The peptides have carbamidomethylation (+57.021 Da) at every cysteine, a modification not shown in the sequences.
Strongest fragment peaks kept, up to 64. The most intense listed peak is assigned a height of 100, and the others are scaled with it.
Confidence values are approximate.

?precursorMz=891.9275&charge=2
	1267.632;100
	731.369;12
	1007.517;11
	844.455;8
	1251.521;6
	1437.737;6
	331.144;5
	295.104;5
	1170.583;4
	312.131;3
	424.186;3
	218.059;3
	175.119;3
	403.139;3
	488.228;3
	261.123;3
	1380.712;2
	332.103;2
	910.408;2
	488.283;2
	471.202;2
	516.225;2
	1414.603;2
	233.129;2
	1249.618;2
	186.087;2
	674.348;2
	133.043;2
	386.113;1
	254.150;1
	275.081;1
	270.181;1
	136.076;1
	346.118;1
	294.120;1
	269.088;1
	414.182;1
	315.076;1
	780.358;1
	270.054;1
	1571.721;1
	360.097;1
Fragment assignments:
* 175.119 = y1+
* 488.283 = y4+
* 674.348 = y6+
* 731.369 = y7+
* 844.455 = y8+
* 1007.517 = y9+
* 1170.583 = y10+
* 1267.632 = y11+
* 1380.712 = y12+
* 1437.737 = y13+
* 186.087 = b2+
* 346.118 = b3+
* 403.139 = b4+
* 516.225 = b5+
* 1249.618 = y11-H2O+
* 386.113 = b4-NH3+
* 488.228 = a5+
* 218.059 = internal CG
* 233.129 = internal PY-CO
* 261.123 = internal PY
* 275.081 = internal NC
* 331.144 = internal CGL
* 332.103 = internal NCG
* 424.186 = internal PYY
* 133.043 = imm. C(cam)
* 136.076 = imm. Y
Putative peptide: ANCGLPYYIGGEIAER (confidence 0.99)
PTMs: only the fixed ones | Elemental formula: C78H119N21O25S | Monoisotopic mass: 1781.8407 Da | Matched intensity: 85% | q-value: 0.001 | From protein: Pyridine nucleotide-disulfide oxidoreductase (FUT82_17000, A0A0B7GSM5) | Location: 40-55 | Observed mass: 1781.840 Da | Peptide ends: one end was not made by the enzyme | Stretches of unproven order: A1-N2, G11-E12, I13-E15

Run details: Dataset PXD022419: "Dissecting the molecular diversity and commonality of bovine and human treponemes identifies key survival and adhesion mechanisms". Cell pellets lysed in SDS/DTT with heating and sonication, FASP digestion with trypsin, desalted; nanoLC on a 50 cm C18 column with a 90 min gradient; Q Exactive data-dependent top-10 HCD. Sample conditions: organism: Treponema phagedenis; material: cell pellet. Enzyme used for proteolysis: trypsin. Instrument | Q Exactive.